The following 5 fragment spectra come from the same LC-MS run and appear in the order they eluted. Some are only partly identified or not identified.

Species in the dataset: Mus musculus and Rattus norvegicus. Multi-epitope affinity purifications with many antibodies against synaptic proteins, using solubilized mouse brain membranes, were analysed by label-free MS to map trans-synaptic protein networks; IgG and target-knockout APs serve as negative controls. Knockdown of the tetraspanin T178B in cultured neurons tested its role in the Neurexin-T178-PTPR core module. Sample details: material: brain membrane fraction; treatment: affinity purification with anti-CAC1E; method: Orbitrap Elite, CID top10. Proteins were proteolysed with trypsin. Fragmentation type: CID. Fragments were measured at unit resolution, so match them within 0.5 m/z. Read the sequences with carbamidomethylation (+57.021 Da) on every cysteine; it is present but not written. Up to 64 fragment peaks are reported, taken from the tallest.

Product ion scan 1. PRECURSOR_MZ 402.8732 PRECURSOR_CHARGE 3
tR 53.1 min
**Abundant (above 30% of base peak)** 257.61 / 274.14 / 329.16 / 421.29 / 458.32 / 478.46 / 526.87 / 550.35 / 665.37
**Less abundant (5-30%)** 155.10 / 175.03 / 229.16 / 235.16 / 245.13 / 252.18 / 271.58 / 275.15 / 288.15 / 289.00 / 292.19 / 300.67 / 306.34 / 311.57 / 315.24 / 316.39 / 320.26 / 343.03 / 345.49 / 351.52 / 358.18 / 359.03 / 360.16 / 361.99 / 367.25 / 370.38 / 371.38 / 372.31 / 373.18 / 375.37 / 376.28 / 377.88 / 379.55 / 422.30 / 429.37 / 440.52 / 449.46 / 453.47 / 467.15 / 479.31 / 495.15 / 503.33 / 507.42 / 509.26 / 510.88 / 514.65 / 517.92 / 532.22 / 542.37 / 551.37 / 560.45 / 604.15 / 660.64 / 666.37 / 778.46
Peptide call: GPHHLDEFVR, confident, 99%
Calculated mass: 1205.5942 Da
Bonds covered: 8 of 9
Order taken from the database: G1-P2
Fragment matches: 175.03 [y_1], 274.14 [y_2], 421.29 [y_3], 550.35 [y_4], 665.37 [y_5], 778.46 [y_6], 458.32 [y_7++], 526.87 [y_8++], 155.10 [b_2], 292.19 [b_3], 542.37 [b_5], 329.16 [b_6++], 422.30 [y_3 13C], 551.37 [y_4 13C], 666.37 [y_5 13C]

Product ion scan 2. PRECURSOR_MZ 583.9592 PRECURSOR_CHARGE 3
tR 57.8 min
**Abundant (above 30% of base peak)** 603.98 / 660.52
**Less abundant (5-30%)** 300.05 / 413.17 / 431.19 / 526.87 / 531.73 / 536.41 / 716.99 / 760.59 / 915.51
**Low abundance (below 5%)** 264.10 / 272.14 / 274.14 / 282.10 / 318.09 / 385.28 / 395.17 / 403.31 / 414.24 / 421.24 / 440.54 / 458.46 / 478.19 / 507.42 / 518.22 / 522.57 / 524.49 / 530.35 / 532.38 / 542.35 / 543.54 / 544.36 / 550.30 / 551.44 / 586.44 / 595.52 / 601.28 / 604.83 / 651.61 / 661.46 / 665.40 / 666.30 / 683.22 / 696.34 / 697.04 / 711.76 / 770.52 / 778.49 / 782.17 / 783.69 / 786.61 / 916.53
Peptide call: (fo)-DSSILGPHHLDEFVR, likely, 80% or DS(fo)SILGPHHLDEFVR, unlikely, 5%
Fragment matches (best match): 550.30 [y_4], 778.49 [y_6], 915.51 [y_7], 458.46 [y_7++], 526.87 [y_8++], 603.98 [y_10++], 660.52 [y_11++], 716.99 [y_12++], 760.59 [y_13++], 318.09 [b_3], 431.19 [b_4], 544.36 [b_5], 532.38 [y_4-H2O], 413.17 [b_4-H2O], 414.24 [b_4-H2O 13C], 551.44 [y_4 13C], 916.53 [y_7 13C]

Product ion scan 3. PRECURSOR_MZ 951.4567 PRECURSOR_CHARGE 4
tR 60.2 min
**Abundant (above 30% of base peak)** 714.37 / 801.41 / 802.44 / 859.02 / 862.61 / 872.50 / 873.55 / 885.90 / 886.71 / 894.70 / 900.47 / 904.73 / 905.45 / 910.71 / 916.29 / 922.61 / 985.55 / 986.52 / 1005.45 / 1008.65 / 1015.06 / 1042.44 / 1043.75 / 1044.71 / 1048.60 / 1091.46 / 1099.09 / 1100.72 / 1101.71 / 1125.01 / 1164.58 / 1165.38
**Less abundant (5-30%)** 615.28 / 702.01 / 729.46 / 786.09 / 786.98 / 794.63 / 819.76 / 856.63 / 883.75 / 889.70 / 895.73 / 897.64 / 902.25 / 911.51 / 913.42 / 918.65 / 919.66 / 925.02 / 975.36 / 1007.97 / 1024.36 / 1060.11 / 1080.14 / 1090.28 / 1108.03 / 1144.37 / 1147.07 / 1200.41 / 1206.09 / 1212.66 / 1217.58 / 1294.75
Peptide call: DADETKEWIEEKNQALNTDNYGHDLASVQALQR with an M+1 precursor, possible, 50% or DADETKEWIEEKNQALNTDN(deam)YGHDLASVQALQR, unlikely, 30%
Fragment matches (best match): 615.28 [y_5], 714.37 [y_6], 801.41 [y_7], 872.50 [y_8], 985.55 [y_9], 1100.72 [y_10], 1294.75 [y_12], 729.46 [y_13++], 1043.75 [y_19++], 1108.03 [y_20++], 1164.58 [y_21++], 862.61 [y_23+++], 1005.45 [y_26+++], 1206.09 [y_31+++], 975.36 [b_8], 1217.58 [b_10], 859.02 [b_14++], 1007.97 [b_17++ or y_18++], 802.44 [y_7 13C], 873.55 [y_8 13C], 1101.71 [y_10 13C]

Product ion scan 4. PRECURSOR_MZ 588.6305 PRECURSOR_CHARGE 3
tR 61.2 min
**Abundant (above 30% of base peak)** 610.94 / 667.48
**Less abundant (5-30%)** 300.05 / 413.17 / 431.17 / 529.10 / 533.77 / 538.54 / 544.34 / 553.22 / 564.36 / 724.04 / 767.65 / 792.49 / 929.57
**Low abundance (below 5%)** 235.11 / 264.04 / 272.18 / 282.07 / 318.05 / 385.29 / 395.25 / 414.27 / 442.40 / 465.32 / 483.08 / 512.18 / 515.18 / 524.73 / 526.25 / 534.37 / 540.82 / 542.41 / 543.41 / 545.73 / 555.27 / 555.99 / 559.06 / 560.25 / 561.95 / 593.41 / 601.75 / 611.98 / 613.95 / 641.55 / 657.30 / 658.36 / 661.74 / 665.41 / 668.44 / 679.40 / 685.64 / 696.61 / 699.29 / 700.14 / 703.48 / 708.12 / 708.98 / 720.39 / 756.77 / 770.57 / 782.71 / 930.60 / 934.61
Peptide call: (fo)-DSSILGPHHLDEFIR, likely, 65% or DS(fo)SILGPHHLDEFIR, unlikely, 20%
Fragment matches (best match): 564.36 [y_4], 679.40 [y_5], 792.49 [y_6], 929.57 [y_7], 465.32 [y_7++], 533.77 [y_8++], 610.94 [y_10++], 667.48 [y_11++], 724.04 [y_12++], 767.65 [y_13++], 431.17 [b_4], 544.34 [b_5], 300.05 [b_3-H2O], 413.17 [b_4-H2O], 414.27 [b_4-H2O 13C], 930.60 [y_7 13C]

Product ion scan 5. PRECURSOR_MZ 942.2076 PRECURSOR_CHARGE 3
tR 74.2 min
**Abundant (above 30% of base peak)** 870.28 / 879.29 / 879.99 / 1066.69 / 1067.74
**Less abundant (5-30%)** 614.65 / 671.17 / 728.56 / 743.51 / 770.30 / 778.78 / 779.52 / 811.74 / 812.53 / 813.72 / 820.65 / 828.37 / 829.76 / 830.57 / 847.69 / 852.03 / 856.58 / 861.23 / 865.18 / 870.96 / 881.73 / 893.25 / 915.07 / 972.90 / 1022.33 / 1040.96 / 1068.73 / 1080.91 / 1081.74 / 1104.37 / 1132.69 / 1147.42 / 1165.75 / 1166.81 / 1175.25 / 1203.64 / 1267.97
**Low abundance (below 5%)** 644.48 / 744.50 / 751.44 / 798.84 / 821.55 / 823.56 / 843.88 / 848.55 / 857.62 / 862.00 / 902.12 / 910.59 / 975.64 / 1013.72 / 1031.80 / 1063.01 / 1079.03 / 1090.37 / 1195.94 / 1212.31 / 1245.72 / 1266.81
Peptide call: KAIIDHISDSFLDTTVPLLVLIEAAK with an M+2 precursor, confident, 99%
Calculated mass: 2821.5841 Da
Bonds covered: 9 of 25
Order taken from the database: K1-L12, P17-L18, L21-E23, A24-K26
Fragment matches: 644.48 [y_6], 743.51 [y_7], 856.58 [y_8], 1066.69 [y_10], 1165.75 [y_11], 1266.81 [y_12], 671.17 [b_12++], 728.56 [b_13++], 778.78 [b_14++], 829.76 [b_15++], 879.29 [b_16++], 1267.97 [b_23++], 1132.69 [y_21-H2O++], 820.65 [b_15-H2O++], 744.50 [y_7 13C], 857.62 [y_8 13C], 1067.74 [y_10 13C]